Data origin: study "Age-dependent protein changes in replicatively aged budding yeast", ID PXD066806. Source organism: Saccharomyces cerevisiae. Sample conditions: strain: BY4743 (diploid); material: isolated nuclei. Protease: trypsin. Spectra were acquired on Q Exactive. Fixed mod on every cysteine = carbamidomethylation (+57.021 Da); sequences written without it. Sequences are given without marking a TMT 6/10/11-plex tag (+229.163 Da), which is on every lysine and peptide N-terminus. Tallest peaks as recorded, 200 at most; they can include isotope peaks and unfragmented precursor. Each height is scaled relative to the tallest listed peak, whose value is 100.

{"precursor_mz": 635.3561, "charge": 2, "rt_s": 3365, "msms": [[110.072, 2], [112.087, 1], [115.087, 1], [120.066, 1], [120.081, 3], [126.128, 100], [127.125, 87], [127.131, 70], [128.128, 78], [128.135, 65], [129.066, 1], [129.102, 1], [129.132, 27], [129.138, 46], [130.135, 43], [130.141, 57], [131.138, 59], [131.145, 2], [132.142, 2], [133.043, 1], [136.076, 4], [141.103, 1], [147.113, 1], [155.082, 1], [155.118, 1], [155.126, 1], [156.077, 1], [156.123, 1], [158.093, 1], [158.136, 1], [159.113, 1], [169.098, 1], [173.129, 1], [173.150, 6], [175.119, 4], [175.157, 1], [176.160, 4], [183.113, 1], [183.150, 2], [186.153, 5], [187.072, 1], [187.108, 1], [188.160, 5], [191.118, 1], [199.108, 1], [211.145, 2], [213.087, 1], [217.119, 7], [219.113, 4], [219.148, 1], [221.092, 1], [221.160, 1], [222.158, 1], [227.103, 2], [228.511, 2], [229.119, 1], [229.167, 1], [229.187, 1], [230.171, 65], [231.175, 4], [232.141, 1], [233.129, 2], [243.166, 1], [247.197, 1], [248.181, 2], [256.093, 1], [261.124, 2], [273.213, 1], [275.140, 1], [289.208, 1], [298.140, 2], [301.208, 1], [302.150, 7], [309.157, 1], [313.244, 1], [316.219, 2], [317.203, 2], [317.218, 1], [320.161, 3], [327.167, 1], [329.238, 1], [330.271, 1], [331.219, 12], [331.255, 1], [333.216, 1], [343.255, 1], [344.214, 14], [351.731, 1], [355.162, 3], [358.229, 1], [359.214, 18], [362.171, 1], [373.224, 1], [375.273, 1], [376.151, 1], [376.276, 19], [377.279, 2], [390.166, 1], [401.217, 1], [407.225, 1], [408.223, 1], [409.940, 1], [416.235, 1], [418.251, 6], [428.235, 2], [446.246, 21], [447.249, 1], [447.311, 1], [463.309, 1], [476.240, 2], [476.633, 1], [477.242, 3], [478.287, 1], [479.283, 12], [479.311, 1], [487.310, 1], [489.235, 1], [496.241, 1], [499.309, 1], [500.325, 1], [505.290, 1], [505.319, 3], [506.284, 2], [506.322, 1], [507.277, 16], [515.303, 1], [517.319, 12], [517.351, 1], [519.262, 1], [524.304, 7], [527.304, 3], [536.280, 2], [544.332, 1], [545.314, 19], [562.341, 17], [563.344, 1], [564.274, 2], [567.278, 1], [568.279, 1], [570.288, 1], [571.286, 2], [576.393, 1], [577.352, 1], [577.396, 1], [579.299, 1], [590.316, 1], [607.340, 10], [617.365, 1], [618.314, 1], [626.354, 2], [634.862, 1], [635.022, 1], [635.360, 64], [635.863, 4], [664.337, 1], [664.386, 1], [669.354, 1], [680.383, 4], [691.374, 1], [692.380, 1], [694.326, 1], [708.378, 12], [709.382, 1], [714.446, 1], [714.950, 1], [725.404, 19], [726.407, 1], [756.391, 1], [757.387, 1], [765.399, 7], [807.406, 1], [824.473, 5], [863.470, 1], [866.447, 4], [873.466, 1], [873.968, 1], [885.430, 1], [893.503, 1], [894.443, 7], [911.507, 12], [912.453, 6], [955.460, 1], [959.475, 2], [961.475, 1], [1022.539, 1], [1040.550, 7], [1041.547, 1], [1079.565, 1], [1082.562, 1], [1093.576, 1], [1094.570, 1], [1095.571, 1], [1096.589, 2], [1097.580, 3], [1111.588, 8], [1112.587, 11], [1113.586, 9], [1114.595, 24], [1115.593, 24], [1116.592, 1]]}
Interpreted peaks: y(1) at 376.276; y(2) at 505.319; y(3) at 562.341; y(4) at 725.404; y(5) at 824.473; y(6) at 911.507; b(1) at 359.214; b(2) at 446.246; b(3) at 545.314; b(4) at 708.378; b(5) at 765.399; b(6) at 894.443; y(2)-H2O at 487.310; y(3)-H2O at 544.332; y(6)-H2O at 893.503; b(2)-H2O at 428.235; b(3)-H2O at 527.304; a(1) at 331.219; a(2) at 418.251; a(3) at 517.319; a(4) at 680.383; a(6) at 866.447; p-H2O++ at 626.354; p++ at 635.360; int VYG at 320.161; Y immonium at 136.076; cleaved tag at 230.171; reporter at 126.128; reporter at 127.125; reporter at 127.131; reporter at 128.128; reporter at 128.135; reporter at 129.132; reporter at 129.138; reporter at 130.135; reporter at 130.141; reporter at 131.138; reporter at 131.145; reporter 13C at 132.142; cleaved tag 13C at 231.175; y(1) 13C at 377.279; b(2) 13C at 447.249; y(2) 13C at 506.322; y(3) 13C at 563.344; p++ 13C at 635.863; b(4) 13C at 709.382; y(4) 13C at 726.407
Rank 1: ESVYGEK - 0.99
Formula: C51[13C]8H94N10[15N]2O18
Share of listed intensity explained: 75%
Neutral mass: 1268.698 Da
Termini: one end was not made by the enzyme